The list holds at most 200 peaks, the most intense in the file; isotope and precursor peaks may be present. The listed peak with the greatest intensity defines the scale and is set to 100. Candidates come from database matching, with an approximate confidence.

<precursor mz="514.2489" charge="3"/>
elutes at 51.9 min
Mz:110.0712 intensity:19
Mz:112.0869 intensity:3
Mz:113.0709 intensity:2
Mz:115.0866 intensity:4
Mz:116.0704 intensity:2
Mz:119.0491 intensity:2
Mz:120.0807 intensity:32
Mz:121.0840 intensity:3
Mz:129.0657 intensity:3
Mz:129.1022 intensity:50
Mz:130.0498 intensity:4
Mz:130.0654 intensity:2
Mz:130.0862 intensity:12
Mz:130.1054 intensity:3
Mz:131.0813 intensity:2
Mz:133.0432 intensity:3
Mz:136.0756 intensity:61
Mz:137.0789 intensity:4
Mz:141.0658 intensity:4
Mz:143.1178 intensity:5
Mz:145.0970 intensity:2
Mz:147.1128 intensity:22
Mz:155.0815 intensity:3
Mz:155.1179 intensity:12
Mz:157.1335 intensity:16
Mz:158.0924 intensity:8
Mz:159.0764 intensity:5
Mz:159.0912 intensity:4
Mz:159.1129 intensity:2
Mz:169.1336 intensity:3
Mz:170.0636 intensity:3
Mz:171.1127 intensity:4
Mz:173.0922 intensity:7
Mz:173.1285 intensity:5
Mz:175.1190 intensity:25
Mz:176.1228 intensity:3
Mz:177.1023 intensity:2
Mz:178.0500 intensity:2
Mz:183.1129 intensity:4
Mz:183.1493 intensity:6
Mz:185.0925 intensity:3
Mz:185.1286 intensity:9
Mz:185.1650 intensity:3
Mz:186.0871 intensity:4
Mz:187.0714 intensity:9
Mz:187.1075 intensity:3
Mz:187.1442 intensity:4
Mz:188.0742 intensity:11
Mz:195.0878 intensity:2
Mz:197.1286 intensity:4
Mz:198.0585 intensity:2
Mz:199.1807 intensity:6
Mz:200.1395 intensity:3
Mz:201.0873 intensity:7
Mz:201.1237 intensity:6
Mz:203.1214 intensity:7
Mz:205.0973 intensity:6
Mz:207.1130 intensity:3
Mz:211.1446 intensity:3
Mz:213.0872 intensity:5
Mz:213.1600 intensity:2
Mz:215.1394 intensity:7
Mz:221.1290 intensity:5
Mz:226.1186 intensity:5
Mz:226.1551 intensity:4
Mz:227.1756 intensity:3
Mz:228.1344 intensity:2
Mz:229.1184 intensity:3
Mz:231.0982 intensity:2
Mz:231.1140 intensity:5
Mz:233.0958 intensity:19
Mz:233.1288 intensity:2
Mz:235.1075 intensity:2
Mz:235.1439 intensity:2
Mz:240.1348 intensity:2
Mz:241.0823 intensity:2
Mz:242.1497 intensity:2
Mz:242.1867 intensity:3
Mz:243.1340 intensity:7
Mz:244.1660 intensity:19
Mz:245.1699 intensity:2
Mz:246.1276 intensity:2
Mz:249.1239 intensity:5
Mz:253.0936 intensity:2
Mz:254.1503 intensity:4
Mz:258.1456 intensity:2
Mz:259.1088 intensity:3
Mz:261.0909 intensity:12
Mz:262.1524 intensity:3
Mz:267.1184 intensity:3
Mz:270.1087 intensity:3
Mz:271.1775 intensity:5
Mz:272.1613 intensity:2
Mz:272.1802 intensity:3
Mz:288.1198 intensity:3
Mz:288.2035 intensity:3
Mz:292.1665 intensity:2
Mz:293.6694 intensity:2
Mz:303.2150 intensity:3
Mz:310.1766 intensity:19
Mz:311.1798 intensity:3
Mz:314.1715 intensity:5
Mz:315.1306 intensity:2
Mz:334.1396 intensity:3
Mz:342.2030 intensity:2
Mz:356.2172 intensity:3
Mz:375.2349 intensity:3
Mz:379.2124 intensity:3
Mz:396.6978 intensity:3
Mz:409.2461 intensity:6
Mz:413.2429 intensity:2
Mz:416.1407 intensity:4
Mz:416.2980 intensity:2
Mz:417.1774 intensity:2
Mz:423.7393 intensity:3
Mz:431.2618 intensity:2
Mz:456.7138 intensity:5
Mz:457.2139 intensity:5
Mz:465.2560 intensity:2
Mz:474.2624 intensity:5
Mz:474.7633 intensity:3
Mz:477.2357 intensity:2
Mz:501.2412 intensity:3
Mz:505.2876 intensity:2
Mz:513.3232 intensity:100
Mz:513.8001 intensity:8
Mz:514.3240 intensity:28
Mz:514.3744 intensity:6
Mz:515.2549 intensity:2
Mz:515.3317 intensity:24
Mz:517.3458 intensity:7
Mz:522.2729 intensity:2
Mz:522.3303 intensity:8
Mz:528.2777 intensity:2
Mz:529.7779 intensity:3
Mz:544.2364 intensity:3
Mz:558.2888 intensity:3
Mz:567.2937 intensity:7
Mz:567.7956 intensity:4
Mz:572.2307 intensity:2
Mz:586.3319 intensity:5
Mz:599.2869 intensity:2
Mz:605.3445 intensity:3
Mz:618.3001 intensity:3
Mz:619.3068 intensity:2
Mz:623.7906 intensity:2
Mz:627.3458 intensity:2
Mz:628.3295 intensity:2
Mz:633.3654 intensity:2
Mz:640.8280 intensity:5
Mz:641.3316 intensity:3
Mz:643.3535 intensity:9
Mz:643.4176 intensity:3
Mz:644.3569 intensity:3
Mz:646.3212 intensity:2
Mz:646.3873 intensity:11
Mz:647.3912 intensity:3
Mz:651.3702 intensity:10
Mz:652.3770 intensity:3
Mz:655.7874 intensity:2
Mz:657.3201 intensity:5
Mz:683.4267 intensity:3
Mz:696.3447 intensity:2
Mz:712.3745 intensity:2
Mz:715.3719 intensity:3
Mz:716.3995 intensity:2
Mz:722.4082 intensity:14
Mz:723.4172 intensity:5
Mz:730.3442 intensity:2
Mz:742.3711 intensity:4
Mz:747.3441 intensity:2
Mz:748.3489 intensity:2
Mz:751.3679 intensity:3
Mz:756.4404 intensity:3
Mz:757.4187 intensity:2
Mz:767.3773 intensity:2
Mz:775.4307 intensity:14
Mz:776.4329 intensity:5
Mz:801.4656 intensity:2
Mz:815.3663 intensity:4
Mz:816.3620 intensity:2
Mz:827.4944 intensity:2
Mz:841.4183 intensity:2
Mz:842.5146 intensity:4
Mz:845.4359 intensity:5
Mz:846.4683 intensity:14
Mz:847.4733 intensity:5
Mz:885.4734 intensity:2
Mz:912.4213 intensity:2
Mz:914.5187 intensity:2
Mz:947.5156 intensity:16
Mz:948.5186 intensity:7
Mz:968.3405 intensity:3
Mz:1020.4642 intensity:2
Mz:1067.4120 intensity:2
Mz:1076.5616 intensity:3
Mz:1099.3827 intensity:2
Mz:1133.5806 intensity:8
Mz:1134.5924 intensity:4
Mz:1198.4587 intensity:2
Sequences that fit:
1) MEFGETAEETLKR (99%)
Modifications: none | Elemental formula: C65H105N17O24S | Precursor mass error: +0.6 ppm | Bonds covered: 11 of 12 | Neutral mass: 1539.725 Da | Order not shown by the fragments: M1-E2
Fragment matches: y1 175.1190, y2 303.2150, y3 416.2980, y4 517.3458, y5 646.3873, y6 775.4307, y7 846.4683, y7++ 423.7393, y8 947.5156, y8++ 474.2624, y9 1076.5616, y10 1133.5806, y10++ 567.2937, y11++ 640.8280, b2 261.0909, y1-NH3 158.0924, y3-NH3++ 200.1395, y6-H2O 757.4187, y6-H2O++ 379.2124, y8-H2O++ 465.2560, y9-H2O++ 529.7779, y10-H2O++ 558.2888, y12-H2O++ 696.3447, a2 233.0958, GET-H2O internal 270.1087, GET internal 288.1198, EFG internal 334.1396, Imm-R-NH3 112.0869, Imm-F 120.0807, Imm-F isotope 121.0840, y1 isotope 176.1228, y8++ isotope 474.7633, y10++ isotope 567.7956, y11++ isotope 641.3316, y5 isotope 647.3912, y6 isotope 776.4329, y7 isotope 847.4733, y8 isotope 948.5186, y10 isotope 1134.5924
Apparently also in the isolation window: LSALGPGGLSR [z=2] - b2 201.1237, y2 262.1524, b3 272.1613, y3 375.2349, y6 586.3319, y7 643.3535, y8 756.4404

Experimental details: Protein cleavage by trypsin. The measurements used Orbitrap Exploris 480 as the mass spectrometer and HCD for fragmentation.